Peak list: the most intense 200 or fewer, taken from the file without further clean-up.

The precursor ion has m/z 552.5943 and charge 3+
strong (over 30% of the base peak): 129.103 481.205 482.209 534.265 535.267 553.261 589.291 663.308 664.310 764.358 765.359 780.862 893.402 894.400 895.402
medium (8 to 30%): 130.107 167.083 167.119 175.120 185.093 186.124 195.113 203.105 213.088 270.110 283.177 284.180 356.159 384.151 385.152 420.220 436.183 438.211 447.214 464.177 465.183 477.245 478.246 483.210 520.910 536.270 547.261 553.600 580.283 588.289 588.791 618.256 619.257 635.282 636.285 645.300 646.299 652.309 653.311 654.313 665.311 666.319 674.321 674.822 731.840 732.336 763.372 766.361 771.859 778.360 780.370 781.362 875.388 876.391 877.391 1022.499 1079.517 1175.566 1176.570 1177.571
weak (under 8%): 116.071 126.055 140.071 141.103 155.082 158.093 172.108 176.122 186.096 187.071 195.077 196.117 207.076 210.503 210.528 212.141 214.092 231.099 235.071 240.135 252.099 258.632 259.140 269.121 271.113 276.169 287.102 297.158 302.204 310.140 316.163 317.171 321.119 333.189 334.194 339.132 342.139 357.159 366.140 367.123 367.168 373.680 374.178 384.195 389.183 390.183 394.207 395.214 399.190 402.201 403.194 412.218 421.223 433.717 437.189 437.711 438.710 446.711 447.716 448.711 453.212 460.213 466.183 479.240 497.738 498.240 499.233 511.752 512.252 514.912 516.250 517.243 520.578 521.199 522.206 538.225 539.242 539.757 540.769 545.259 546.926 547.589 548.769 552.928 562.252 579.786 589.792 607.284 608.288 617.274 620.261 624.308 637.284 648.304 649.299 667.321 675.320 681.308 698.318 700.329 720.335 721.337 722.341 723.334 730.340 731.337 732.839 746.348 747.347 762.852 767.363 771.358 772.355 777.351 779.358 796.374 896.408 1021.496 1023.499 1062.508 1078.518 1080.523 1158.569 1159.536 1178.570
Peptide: PPDGNPGKETEGGSGTR, probability 0.99
PTMs: none
Error: +3.8 ppm
Explained intensity: 43%
Backbone bonds with an ion: 15 of 16
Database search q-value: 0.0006
From protein: Hemopexin (HPX, A0A452SJY2)
Position in protein: 27-43
Termini: one end was not made by the enzyme
Stretches of unproven order: none
Marked peaks:
mz,ion
158.09,y_1-NH3
167.12,a_2
175.12,y_1
176.12,y_1 isotope
195.11,b_2
196.12,b_2 isotope
258.63,y_6-H2O^2
259.14,y_2-NH3
270.11,internal PDG
271.11,internal PDG isotope
276.17,y_2
283.18,internal PGK
284.18,internal PGK isotope
287.10,internal DGN
310.14,b_3
316.16,y_3-NH3
333.19,y_3
334.19,y_3 isotope
367.17,b_4
373.68,b_8-NH3^2
374.18,b_8-NH3^2 isotope
384.15,internal PDGN
385.15,internal PDGN isotope
403.19,y_4-NH3
412.22,internal PGKE
420.22,y_4
421.22,y_4 isotope
437.71,b_9-H2O^2
446.71,b_9^2
453.21,a_5
460.21,y_5-NH3
464.18,b_5-NH3
465.18,b_5-NH3 isotope
466.18,b_5-NH3 2nd isotope
477.25,y_5
478.25,y_5 isotope
481.21,b_5
482.21,b_5 isotope
483.21,b_5 2nd isotope
516.25,y_6-H2O
517.24,y_6-NH3
534.27,y_6
535.27,y_6 isotope
536.27,y_6 2nd isotope
538.23,internal PDGNPG
539.76,y_11^2
546.93,prec-NH3^3
588.29,y_12^2
607.28,a_7
608.29,a_7 isotope
617.27,b_7-H2O
618.26,b_7-NH3
635.28,b_7
645.30,y_13^2
663.31,y_7
664.31,y_7 isotope
665.31,y_7 2nd isotope
666.32,y_7 3rd isotope
731.34,y_15^2
732.34,b_16-H2O^2
732.84,b_16-H2O^2 isotope
746.35,b_8-NH3
763.37,b_8
764.36,y_8
771.36,y_16-NH3^2
875.39,b_9-NH3
893.40,y_9
1021.50,y_10
1078.52,y_11
1175.57,y_12

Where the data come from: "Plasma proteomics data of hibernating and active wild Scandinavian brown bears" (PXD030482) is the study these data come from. The sample was taken from Ursus arctos arctos. Recorded for this sample: material: blood plasma (EDTA); extract: 50K MWCO filter permeate. Proteins were digested with trypsin. Acquisition details: instrument Q Exactive HF, fragmentation HCD.